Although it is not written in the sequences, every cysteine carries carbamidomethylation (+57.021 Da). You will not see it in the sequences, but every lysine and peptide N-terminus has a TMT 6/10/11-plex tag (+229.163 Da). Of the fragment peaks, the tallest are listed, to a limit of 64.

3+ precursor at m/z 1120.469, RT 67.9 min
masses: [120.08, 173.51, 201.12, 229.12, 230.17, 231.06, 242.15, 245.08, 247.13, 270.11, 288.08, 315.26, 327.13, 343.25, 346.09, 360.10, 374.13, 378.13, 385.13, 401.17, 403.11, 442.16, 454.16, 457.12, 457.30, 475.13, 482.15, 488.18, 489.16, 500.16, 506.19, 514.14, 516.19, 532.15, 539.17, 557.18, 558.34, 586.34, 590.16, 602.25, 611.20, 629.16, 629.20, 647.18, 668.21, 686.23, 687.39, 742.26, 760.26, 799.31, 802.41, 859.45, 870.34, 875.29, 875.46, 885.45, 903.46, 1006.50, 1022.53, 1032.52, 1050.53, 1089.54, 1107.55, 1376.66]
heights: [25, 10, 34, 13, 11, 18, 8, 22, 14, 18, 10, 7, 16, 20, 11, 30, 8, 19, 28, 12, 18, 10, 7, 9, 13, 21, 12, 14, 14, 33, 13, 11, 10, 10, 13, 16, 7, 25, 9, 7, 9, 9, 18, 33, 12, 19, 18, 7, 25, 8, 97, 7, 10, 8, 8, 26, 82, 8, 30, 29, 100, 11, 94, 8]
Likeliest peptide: INETDTFGPGDDDEIQFDDIGDDDEDID - very likely
Calculated monoisotopic mass: 3358.3847 Da | Intensity explained: 73% | Observed mass: 3358.385 Da
Labelled peaks: 1050.53 (b7); 802.41 (b5); 1107.55 (b8); 903.46 (b6); 500.16 (internal PGDDD); 1022.53 (a7); 360.10 (internal DDE); 1032.52 (b7-H2O); 385.13 (internal PGDD); 885.45 (b6-H2O); 120.08 (F immonium); 586.34 (b3); 245.08 (internal DE); 475.13 (internal DDDE); 343.25 (b1); 378.13 (internal FDD); 270.11 (internal PGD); 231.06 (internal DD); 403.11 (internal GDDD); 687.39 (b4); 629.20 (internal PGDDDE); 327.13 (internal GPGD); 247.13 (y2); 229.12 (y2-H2O); 506.19 (internal QFDD); 457.30 (b2); 401.17 (internal DDIG); 1089.54 (b8-H2O); 346.09 (internal DDD); 230.17 (intact tag); 288.08 (internal GDD); 875.46 (a6); 875.29 (y8-H2O); 1376.66 (b11); 242.15 (internal IQ); 558.34 (a3); 315.26 (a1)

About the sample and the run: Sample from Homo sapiens. Phosphoproteomic comparison of non-functioning pituitary neuroendocrine tumours grouped as non-invasive/non-recurrent, invasive and recurrent, aiming to find phosphorylation markers of recurrence after surgery. Tumour lysates were pooled per subgroup, TMT 4-plex labelled, combined, fractionated into 12 fractions and each fraction run in duplicate. Sample details: material: pituitary tumour tissue; clinical group: non-functioning pituitary tumour; extract: TiO2 phosphopeptide enrichment; tmt channels: non-invasive/non-recurrent (126), invasive (127, 129), recurrent (130); fraction: bRPLC fraction 2. The proteins had been digested by trypsin. Instrument: LTQ Orbitrap (fragmentation by HCD).